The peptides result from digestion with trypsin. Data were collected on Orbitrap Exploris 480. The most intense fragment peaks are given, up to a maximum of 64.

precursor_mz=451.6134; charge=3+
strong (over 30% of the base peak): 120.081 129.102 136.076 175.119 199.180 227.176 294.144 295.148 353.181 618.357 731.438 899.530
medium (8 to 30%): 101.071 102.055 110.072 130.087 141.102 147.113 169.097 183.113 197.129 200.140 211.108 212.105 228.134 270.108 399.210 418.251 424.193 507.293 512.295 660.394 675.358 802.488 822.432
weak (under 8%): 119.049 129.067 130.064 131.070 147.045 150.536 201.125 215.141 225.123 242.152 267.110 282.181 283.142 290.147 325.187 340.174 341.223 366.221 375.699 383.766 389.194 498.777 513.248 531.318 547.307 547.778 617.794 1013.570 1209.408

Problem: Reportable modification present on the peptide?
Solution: No reportable modification.

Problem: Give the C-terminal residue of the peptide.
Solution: Residue: arginine (R).

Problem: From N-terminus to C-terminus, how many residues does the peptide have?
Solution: 12 residues.

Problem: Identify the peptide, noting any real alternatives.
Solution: LLLNPALSLKDR
Match probability: 99%
Not ruled out: none in contention

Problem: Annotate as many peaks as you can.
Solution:
175.119 → y1
199.180 → a2
227.176 → b2
282.181 → int PAL
283.142 → int NPA
290.147 → y2
325.187 → int LNP
366.221 → y6 2+
498.777 → y9-NH3 2+
507.293 → y9 2+
531.318 → y4
618.357 → y5
731.438 → y6
802.488 → y7
899.530 → y8
1013.570 → y9